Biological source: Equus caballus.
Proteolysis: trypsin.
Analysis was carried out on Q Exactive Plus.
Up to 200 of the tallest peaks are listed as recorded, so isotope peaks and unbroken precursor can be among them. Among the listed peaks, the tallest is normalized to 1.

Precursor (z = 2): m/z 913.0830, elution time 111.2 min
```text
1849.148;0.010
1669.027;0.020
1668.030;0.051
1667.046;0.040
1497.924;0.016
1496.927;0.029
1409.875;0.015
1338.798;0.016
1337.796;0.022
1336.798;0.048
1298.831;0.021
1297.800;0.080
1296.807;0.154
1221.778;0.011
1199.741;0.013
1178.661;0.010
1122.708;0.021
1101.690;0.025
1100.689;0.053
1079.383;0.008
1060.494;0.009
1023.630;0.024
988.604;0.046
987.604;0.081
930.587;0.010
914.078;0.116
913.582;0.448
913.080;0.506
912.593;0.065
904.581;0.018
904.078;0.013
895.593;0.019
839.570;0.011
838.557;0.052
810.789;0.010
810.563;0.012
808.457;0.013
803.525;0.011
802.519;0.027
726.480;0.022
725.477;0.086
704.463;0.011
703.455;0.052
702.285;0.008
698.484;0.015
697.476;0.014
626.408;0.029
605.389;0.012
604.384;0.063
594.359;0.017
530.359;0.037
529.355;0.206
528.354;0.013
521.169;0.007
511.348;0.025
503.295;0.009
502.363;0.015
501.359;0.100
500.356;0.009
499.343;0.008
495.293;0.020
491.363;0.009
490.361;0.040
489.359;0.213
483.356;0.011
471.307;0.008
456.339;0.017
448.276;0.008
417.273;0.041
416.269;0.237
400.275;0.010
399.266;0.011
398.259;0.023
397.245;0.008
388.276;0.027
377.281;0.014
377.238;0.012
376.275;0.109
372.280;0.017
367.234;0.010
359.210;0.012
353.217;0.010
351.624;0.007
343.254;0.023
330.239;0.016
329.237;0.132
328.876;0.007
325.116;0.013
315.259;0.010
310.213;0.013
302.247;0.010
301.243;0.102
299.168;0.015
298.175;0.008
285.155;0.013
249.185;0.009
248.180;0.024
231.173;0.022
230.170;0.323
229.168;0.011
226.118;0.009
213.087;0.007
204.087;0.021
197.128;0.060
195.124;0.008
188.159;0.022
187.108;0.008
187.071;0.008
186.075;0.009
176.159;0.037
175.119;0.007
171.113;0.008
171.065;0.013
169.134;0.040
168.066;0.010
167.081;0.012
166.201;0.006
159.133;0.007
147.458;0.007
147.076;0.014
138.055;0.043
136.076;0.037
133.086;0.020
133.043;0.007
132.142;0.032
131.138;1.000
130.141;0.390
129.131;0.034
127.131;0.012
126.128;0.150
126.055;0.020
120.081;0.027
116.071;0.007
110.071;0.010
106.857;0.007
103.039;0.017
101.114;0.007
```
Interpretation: [+229.1629]-VSLPVIGQVVDLK[+229.1629], very high
Formula: C79[13C]8H151N17[15N]2O22 | Intensity explained: 86% | Cleavages seen: 12 of 12 | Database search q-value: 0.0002 | Observed mass: 1824.151 Da | Order taken from the database: none
Fragment annotation:
  131.138 reporter ion
  913.080 parent++
  913.582 parent++ isotope
  130.141 reporter ion
  230.170 cleaved tag
  416.269 b2
  489.359 y2
  529.355 b3
  1296.807 y10
  126.128 reporter ion
  329.237 b1
  914.078 parent++ 2nd isotope
  376.275 y1
  301.243 a1
  501.359 a3
  725.477 b5
  987.604 y7
  1297.800 y10 isotope
  604.384 y3
  197.128 int(PV)
  1100.689 y8
  838.557 b6
  703.455 y4
  1336.798 b11
  988.604 y7 isotope
  417.273 b2 isotope
  169.134 int(PV-CO)
  490.361 y2 isotope
  530.359 b3 isotope
  129.131 reporter ion
  132.142 reporter ion isotope
  626.408 b4
  1496.927 y12
  388.276 a2
  802.519 y5
  511.348 b3-H2O
  1101.690 y8 isotope
  1023.630 b8
  398.259 b2-H2O
  726.480 b5 isotope
  1337.796 b11 isotope
  231.173 cleaved tag isotope
  1122.708 b9
  495.293 int(PVIGQ)
  895.593 b7
  904.581 parent-NH3++
  594.359 int(PVIGQV)
  1497.924 y12 isotope
  1338.798 b11 2nd isotope
  330.239 b1 isotope
  502.363 a3 isotope
  1409.875 y11
  697.476 a5
  377.281 y1 isotope
  285.155 int(GQV)
  904.078 parent-H2O++
  1199.741 y9
  310.213 int(LPV)
  127.131 reporter ion
  810.563 a6
  605.389 y3 isotope
  704.463 y4 isotope
  1221.778 b10
  803.525 y5 isotope
  399.266 b2-H2O isotope
  367.234 int(PVIG)
  302.247 a1 isotope
  930.587 y6
  491.363 y2 2nd isotope
  298.175 int(SLP)
  397.245 int(SLPV)
  171.113 int(IG)